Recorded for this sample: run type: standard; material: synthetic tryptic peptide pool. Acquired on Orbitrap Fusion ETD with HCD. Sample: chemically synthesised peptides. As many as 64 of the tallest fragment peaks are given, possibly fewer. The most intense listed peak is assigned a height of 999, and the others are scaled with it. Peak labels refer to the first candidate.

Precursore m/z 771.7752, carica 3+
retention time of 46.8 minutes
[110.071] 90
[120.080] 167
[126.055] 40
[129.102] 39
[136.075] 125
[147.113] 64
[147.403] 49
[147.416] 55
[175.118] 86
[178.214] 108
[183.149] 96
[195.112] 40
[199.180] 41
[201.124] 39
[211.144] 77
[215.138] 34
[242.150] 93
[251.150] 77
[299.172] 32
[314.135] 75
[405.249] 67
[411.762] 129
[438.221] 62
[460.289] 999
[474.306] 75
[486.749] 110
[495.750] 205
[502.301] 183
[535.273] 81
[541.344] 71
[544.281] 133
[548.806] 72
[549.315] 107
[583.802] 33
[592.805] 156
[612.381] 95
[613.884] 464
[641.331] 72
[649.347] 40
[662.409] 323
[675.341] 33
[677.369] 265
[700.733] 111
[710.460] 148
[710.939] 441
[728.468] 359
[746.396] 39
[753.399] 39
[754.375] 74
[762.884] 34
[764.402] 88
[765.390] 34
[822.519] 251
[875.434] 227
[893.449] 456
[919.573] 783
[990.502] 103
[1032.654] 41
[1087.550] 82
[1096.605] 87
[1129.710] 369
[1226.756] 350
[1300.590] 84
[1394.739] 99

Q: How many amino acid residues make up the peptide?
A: 23 residues in total.

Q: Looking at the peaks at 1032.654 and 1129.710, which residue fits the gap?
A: The gap is 97.056, which matches proline (P), residue mass 97.053.

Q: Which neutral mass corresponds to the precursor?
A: 2312.304 Da, calculated as (m/z − 1.00728) × 3.

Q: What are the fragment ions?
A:
* 175.12 = y1 +R
* 541.34 = y5
* 612.38 = y6 +A
* 822.52 = y8 +PL
* 411.76 = y8++
* 919.57 = y9 +P
* 460.29 = y9++
* 1032.65 = y10 +L
* 1129.71 = y11 +P
* 1226.76 = y12 +P
* 613.88 = y12++
* 662.41 = y13++ +P
* 710.94 = y14++ +P
* 251.15 = b2 +IH
* 549.32 = b5 +GLQ
* 677.37 = b7 +GA
* 764.40 = b8 +S
* 893.45 = b9 +E
* 990.50 = b10 +P
* 495.75 = b10++
* 1087.55 = b11 +P
* 544.28 = b11++
* 592.81 = b12++ +P
* 641.33 = b13++ +P
* 1394.74 = b14 +L
* 746.40 = b15++ +P
* 875.43 = b9-H2O
* 438.22 = b9-H2O++
* 486.75 = b10-H2O++
* 535.27 = b11-H2O++
* 583.80 = b12-H2O++
* 183.15 = int. PL-CO
* 195.11 = int. PP
* 211.14 = int. PL
* 242.15 = int. LQ
* 299.17 = int. GLQ
* 314.14 = int. SEP
* 405.25 = int. PPPL
* 502.30 = int. PPPPL
* 110.07 = immonium H

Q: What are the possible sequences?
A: IHGLQGASEPPPPLPPLAGVLPR
Assignment confidence: almost certain

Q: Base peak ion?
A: m/z 460.289 is assigned as y9++, that is, the last 9 residues (PPLAGVLPR), charge 2+.

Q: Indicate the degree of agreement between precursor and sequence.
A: The calculated m/z is 771.7741, so the error is +1.4 ppm.

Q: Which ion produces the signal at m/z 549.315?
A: The peak at m/z 549.315 is b5: the first 5 residues (IHGLQ), charge 1+.

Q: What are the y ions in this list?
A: y1, y5, y6, y8, y9, y10, y11, y12, y13 and y14.